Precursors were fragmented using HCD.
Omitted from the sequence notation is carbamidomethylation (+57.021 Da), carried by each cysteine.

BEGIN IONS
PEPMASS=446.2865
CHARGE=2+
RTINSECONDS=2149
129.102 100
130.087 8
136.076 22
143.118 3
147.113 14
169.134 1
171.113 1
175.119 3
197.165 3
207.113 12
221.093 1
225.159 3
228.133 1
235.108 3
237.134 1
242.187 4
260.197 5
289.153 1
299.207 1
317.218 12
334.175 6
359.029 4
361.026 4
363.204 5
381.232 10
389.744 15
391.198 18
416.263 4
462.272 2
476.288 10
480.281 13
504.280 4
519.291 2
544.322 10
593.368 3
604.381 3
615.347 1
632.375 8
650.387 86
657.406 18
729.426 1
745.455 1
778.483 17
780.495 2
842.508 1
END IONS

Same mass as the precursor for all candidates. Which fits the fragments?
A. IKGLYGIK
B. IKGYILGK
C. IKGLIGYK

Candidate A. Compare the matched b and y ions: 12 for A, 10 for B and 9 for C.

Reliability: 99%
What each peak is:
147.11 → y1
260.20 → y2
317.22 → y3
480.28 → y4
593.37 → y5
650.39 → y6
778.48 → y7
389.74 → y7(2+)
242.19 → b2
299.21 → b3
632.38 → b6
745.46 → b7
129.10 → y1-H2O
130.09 → y1-NH3
462.27 → y4-H2O
381.23 → y7-NH3(2+)
225.16 → b2-NH3
615.35 → b6-NH3
604.38 → a6
143.12 → internal GL-CO
171.11 → internal GL
221.09 → internal YG
334.18 → internal GLY
391.20 → internal GLYG
136.08 → immonium Y